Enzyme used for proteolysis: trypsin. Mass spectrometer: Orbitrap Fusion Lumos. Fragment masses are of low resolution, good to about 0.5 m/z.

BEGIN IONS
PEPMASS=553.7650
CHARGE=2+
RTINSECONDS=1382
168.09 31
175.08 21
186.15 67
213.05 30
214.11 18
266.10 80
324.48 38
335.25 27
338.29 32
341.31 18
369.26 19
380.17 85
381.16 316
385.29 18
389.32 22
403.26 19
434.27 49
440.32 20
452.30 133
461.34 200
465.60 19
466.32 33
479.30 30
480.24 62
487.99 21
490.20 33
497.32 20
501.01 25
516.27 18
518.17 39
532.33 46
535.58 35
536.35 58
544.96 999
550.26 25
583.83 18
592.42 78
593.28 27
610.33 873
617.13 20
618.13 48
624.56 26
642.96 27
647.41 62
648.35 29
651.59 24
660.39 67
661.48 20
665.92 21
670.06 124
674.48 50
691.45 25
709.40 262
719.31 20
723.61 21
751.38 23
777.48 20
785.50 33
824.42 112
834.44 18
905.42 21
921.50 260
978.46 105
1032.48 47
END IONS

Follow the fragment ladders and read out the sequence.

The precursor m/z of 553.7650 at charge 2+ translates to a neutral mass of 1105.515 Da.

The y-ion series, read from the C-terminus, with a start of 19.018 (water plus a proton):
y1 175.08: +156.06 = R
y2 338.29: +163.21 = Y
y3 466.32: +128.03 = K/Q
y5 610.33: +144.01 = perhaps G + S (order unknown)
y6 709.40: +99.07 = V
y7 824.42: +115.02 = D
y8 921.50: +97.08 = P
y9 978.46: +56.96 = G
How far from the last y ion to MH+? 128.06 = K/Q

From the N-terminus, the b series, with one proton (1.007) as its origin:
b2 186.15: +185.14 = perhaps A + N, or G + K/Q (order unknown)
b 497.32: +311.17 = a stretch of undetermined residues

Reading, N- to C-terminus: (K/Q)GPDV<144.01>(K/Q)YR (unresolved stretches are given as masses).

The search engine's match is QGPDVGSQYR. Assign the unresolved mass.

144.01: GS, 144.053 by calculation
Calculated mass 1105.515 Da; observed 1105.515 Da.

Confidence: confident, 99%
Annotated peaks:
mz,ion
168.09,b2-H2O
175.08,y1
186.15,b2
266.10,b3-NH3
338.29,y2
380.17,b4-H2O
381.16,b4-NH3
452.30,y8-H2O²⁺
461.34,y8²⁺
466.32,y3
479.30,b5-H2O
480.24,b5-NH3
497.32,b5
544.96,prec-H2O²⁺
592.42,y5-H2O
610.33,y5
691.45,y6-H2O
709.40,y6
751.38,b8-H2O
824.42,y7
921.50,y8
978.46,y9